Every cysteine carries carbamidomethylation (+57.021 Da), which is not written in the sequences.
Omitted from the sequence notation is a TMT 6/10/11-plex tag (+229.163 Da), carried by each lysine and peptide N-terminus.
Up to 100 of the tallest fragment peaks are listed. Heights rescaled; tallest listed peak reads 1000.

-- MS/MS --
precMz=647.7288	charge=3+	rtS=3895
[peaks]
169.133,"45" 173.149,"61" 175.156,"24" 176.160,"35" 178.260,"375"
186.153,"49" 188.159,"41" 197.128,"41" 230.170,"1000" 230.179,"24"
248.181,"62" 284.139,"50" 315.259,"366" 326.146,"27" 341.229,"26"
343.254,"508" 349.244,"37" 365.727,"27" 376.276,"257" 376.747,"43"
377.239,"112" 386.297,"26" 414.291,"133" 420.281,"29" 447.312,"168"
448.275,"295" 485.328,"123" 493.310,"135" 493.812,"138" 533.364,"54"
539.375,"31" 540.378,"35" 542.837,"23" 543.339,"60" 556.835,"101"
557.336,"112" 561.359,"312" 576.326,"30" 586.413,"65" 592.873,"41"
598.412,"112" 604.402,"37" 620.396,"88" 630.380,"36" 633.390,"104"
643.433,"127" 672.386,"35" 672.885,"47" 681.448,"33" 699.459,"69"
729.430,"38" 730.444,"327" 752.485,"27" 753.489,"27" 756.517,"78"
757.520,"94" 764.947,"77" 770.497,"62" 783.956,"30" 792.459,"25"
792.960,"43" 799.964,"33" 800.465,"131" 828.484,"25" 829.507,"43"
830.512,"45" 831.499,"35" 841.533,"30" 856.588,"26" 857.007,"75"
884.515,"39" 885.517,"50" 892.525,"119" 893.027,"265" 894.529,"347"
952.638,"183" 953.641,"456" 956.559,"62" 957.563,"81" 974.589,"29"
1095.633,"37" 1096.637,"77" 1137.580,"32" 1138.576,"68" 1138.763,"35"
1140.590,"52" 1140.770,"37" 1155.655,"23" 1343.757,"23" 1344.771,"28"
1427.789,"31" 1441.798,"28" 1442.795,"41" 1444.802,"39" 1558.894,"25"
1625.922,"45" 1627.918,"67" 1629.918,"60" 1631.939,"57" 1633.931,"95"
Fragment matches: 230.170 -> whole tag | 315.259 -> a1+ | 343.254 -> b1+ | 365.727 -> y4++ | 376.276 -> y1+ | 386.297 -> a2+ | 414.291 -> b2+ | 447.312 -> y2+ | 485.328 -> b3+ | 493.310 -> y6++ | 493.812 -> y6++ isotope | 556.835 -> b9++ | 557.336 -> b9++ isotope | 598.412 -> b4+ | 633.390 -> y3+ | 672.386 -> y10++ | 672.885 -> y10++ isotope | 681.448 -> b5-H2O+ | 699.459 -> b5+ | 730.444 -> y4+ | 752.485 -> b6-H2O+ | 770.497 -> b6+ | 799.964 -> y13++ | 829.507 -> y5+ | 830.512 -> y5+ isotope | 841.533 -> b7+ | 956.559 -> b8+ | 1095.633 -> b9-NH3+ | 1343.757 -> y10+ | 1344.771 -> y10+ isotope
Rank 1: LAALTAADRVPWAK
Assignment confidence: 99%
Alternatives: none close
Mods: only the fixed ones; Molecular formula: C84[13C]8H151N21[15N]2O22; Monoisotopic mass: 1940.1613 Da; Error: +1.7 ppm; Share of listed intensity explained: 44%; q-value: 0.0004; Precursor neutral mass: 1940.165 Da

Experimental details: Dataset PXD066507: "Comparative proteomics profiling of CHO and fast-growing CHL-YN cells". This one is from Cricetulus griseus. Sample details: tmt channels: CHO-K1-IgG cells, CHL-YN-IgG cells, lung tissue (triplicates); fraction: 23. The digesting enzyme was trypsin. Setup: Orbitrap Fusion Lumos, HCD.